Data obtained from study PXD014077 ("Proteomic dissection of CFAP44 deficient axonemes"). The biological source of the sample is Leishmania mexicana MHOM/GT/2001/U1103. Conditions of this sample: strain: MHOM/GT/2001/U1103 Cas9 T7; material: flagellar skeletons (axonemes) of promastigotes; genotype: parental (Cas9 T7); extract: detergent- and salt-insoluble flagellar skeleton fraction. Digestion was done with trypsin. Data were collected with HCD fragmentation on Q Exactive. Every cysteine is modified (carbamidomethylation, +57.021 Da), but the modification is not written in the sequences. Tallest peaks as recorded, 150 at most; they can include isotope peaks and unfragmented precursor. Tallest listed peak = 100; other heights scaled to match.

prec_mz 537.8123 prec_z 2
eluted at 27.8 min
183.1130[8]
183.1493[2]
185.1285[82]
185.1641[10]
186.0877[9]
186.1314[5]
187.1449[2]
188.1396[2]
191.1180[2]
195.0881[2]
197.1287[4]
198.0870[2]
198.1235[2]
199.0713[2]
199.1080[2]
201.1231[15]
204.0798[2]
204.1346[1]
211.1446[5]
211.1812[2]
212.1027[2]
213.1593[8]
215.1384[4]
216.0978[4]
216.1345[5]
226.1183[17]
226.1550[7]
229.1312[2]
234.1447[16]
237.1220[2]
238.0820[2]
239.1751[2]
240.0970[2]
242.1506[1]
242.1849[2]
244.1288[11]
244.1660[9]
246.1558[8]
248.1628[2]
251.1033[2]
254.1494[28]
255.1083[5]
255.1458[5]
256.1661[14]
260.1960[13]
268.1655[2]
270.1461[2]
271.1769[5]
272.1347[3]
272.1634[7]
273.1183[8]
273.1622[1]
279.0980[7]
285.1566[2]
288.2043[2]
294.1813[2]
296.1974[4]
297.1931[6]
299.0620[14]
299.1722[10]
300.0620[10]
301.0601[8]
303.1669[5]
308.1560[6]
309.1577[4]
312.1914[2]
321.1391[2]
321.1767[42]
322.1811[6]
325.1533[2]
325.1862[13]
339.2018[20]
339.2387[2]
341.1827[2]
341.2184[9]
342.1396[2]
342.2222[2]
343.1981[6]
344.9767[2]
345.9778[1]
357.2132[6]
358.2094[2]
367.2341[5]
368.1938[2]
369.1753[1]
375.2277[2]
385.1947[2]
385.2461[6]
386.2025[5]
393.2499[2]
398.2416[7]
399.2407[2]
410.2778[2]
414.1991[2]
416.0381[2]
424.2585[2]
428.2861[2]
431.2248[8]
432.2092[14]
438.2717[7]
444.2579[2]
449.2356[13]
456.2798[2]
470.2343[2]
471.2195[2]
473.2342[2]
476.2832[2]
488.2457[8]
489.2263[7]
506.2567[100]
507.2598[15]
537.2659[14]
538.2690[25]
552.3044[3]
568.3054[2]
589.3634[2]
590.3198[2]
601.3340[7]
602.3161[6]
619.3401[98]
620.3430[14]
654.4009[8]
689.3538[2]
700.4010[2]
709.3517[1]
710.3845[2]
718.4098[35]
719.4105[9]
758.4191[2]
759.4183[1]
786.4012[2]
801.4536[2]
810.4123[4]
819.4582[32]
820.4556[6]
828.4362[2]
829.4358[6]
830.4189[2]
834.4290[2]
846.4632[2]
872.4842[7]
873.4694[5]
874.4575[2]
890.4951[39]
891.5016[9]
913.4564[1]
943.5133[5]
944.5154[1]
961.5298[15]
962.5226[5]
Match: LAATVIGQSSK [secure]
PTMs: none
Formula: C46H83N13O16
Calculated mass: 1073.6081 Da
From protein: Uncharacterized protein (LMXM_08_29_2810, E9ALE3)
Location: 32-42
Fragment matches: 183.1130 int(TV-H2O), 185.1285 b2, 185.1641 int(VI-CO), 186.0877 int(GQ), 186.1314 b2 isotope, 198.0870 int(QS-H2O), 201.1231 int(TV), 213.1593 int(VI), 216.0978 int(QS), 216.1345 y2-H2O, 226.1183 int(AAT-H2O), 234.1447 y2, 244.1288 int(AAT), 255.1083 int(GQS-H2O), 256.1661 b3, 273.1183 int(GQS), 299.1722 int(IGQ), 303.1669 y3-H2O, 321.1767 y3, 322.1811 y3 isotope, 339.2018 b4-H2O, 343.1981 int(AATV), 357.2132 b4, 385.2461 int(ATVI), 386.2025 int(IGQS), 398.2416 int(VIGQ), 428.2861 a5, 431.2248 y4-H2O, 432.2092 y4-NH3, 438.2717 b5-H2O, 449.2356 y4, 456.2798 b5, 488.2457 y5-H2O, 489.2263 y5-NH3, 506.2567 y5, 507.2598 y5 isotope, 601.3340 y6-H2O, 602.3161 y6-NH3, 619.3401 y6, 620.3430 y6 isotope, 700.4010 y7-H2O, 718.4098 y7, 719.4105 y7 isotope, 801.4536 y8-H2O, 819.4582 y8, 820.4556 y8 isotope, 872.4842 y9-H2O, 873.4694 y9-NH3, 890.4951 y9, 891.5016 y9 isotope, 943.5133 y10-H2O, 944.5154 y10-H2O isotope, 961.5298 y10